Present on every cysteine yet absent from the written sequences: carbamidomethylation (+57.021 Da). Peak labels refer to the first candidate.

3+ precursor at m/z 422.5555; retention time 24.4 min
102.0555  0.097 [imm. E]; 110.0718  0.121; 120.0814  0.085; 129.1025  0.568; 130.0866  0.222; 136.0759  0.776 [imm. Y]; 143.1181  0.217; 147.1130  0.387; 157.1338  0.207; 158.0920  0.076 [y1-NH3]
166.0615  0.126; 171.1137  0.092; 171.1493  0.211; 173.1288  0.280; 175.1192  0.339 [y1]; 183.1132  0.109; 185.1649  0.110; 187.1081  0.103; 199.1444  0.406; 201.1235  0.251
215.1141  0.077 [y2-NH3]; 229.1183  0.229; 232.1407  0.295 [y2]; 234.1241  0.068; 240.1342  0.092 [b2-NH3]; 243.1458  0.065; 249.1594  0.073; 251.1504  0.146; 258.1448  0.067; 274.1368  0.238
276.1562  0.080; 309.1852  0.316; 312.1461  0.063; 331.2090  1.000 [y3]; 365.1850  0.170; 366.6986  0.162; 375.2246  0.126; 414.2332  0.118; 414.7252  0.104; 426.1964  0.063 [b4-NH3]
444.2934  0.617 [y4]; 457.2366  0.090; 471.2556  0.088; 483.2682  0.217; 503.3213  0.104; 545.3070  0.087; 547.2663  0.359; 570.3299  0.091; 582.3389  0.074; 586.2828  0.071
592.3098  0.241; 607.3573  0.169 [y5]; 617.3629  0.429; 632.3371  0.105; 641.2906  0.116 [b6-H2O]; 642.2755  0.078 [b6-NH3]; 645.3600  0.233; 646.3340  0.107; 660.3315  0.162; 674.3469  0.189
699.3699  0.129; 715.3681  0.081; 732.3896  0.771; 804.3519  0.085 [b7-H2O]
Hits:
- QKADESYIVGR [confident]
PTMs: none | Molecular formula: C54H88N16O19 | Calculated monoisotopic mass: 1264.6412 Da | Error: +2.8 ppm | Matched intensity: 30% | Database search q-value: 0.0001 | Taxon: Nasonia vitripennis

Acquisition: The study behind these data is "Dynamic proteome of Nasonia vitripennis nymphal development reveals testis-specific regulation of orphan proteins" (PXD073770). The biological source of the sample is Nasonia vitripennis. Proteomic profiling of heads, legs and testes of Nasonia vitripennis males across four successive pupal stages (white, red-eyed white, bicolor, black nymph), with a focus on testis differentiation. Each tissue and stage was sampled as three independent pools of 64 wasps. The protease used was trypsin. Instrument | Q Exactive HF.